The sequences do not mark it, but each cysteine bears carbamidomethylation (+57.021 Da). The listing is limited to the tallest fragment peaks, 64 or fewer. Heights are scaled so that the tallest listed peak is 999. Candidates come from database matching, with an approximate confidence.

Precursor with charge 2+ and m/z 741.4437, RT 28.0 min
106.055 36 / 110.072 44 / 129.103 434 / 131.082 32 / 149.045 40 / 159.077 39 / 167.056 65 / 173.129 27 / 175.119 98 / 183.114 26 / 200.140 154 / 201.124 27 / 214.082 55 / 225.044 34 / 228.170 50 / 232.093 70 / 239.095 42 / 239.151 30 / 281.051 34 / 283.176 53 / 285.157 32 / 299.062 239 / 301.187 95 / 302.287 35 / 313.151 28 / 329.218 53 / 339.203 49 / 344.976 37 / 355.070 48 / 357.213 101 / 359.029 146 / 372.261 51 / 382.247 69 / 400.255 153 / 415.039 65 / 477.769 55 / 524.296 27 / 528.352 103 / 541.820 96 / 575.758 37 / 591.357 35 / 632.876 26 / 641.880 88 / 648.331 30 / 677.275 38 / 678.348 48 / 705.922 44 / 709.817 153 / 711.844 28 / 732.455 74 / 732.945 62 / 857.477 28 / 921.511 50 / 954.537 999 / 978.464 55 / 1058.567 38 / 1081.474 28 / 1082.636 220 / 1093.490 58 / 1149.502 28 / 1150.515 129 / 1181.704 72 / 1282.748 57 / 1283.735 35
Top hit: AKTVKPQLQEIAR
P(correct): 99%
Molecular formula: C65H116N20O19
Calculated monoisotopic mass: 1480.8726 Da
Precursor mass error: +0.2 ppm
Matched intensity: 51%
Bond coverage: 7 of 12
Protein's organism: Ectocarpus siliculosus
Fragment annotation:
106.055 36 <n/a> / 110.072 44 <n/a> / 129.103 434 <n/a> / 131.082 32 <n/a> / 149.045 40 <n/a> / 159.077 39 <n/a> / 167.056 65 <n/a> / 173.129 27 <int TV-CO> / 175.119 98 <y1> / 183.114 26 <b2-NH3> / 200.140 154 <b2> / 201.124 27 <int TV> / 214.082 55 <n/a> / 225.044 34 <n/a> / 228.170 50 <int VK> / 232.093 70 <n/a> / 239.095 42 <n/a> / 239.151 30 <n/a> / 281.051 34 <n/a> / 283.176 53 <b3-H2O> / 285.157 32 <n/a> / 299.062 239 <n/a> / 301.187 95 <b3> / 302.287 35 <n/a> / 313.151 28 <n/a> / 329.218 53 <int KTV> / 339.203 49 <int PQL> / 344.976 37 <n/a> / 355.070 48 <n/a> / 357.213 101 <n/a> / 359.029 146 <n/a> / 372.261 51 <a4> / 382.247 69 <b4-H2O> / 400.255 153 <b4> / 415.039 65 <n/a> / 477.769 55 <y8 2+> / 524.296 27 <n/a> / 528.352 103 <b5> / 541.820 96 <y9 2+> / 575.758 37 <n/a> / 591.357 35 <y10 2+> / 632.876 26 <y11-H2O 2+> / 641.880 88 <y11 2+> / 648.331 30 <n/a> / 677.275 38 <n/a> / 678.348 48 <n/a> / 705.922 44 <y12 2+> / 709.817 153 <n/a> / 711.844 28 <n/a> / 732.455 74 <n/a> / 732.945 62 <n/a> / 857.477 28 <y7> / 921.511 50 <n/a> / 954.537 999 <y8> / 978.464 55 <n/a> / 1058.567 38 <n/a> / 1081.474 28 <n/a> / 1082.636 220 <y9> / 1093.490 58 <n/a> / 1149.502 28 <n/a> / 1150.515 129 <n/a> / 1181.704 72 <y10> / 1282.748 57 <y11> / 1283.735 35 <n/a>

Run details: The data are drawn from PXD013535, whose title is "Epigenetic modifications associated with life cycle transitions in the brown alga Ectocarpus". Sample from Ectocarpus siliculosus. Digestion enzyme: trypsin. Instrument = Q Exactive HF-X; fragmentation = HCD.